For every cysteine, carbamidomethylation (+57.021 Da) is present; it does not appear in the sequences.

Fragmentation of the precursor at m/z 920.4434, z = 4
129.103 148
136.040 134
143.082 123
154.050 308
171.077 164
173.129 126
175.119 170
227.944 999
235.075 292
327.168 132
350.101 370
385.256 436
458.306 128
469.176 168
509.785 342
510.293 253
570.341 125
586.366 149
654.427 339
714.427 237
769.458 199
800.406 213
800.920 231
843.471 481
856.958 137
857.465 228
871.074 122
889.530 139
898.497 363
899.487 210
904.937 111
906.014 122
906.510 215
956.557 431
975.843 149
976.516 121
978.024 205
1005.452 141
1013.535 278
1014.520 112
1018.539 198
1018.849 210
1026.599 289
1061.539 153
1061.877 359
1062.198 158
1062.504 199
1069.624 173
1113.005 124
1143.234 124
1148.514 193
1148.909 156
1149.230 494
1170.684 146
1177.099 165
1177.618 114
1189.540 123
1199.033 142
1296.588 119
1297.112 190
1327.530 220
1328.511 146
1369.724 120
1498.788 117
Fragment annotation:
m/z 175.119: y(1) +R
m/z 385.256: y(3) +PL
m/z 654.427: y(6) +GIV
m/z 769.458: y(7) +D
m/z 898.497: y(8) +E
m/z 1026.599: y(9) +K
m/z 570.341: y(10)²⁺ +I
m/z 1369.724: y(12) +DD
m/z 1498.788: y(13) +E
m/z 800.406: y(14)²⁺ +T
m/z 856.958: y(15)²⁺ +L
m/z 978.024: y(17)²⁺ +LE
m/z 1013.535: y(18)²⁺ +A
m/z 1061.539: y(28)³⁺
m/z 1148.909: y(30)³⁺ +DF
m/z 235.075: b(2) +SM[Oxidation]
m/z 350.101: b(3) +D
m/z 1327.530: b(11)
m/z 171.077: b(2)-CH4SO
m/z 327.168: internal PTQ
m/z 857.465: y(15)²⁺ isotope
m/z 1061.877: y(28)³⁺ isotope
Possible identities: {"SM[Oxidation]DFEEAERSEPTQALELTEDDIKEDGIVPLR": "99%"}
Mods: oxidation on M2
Elemental formula: C155H248N40O61S
Theoretical neutral mass: 3677.7254 Da
Mass error: +5.2 ppm
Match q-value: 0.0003
Observed mass: 3677.744 Da
Residues whose order the peaks leave open: S1-M2, E5-E11, P12-Q14, L16-E17, G27-V29, P30-L31

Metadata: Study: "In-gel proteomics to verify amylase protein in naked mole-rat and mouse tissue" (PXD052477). Species listed for the study: Mus musculus and Heterocephalus glaber. Conditions of this sample: extract: in-gel tryptic digest. Enzyme used for proteolysis: trypsin. Fragmentation was carried out by HCD, with Orbitrap Exploris 480 as the instrument.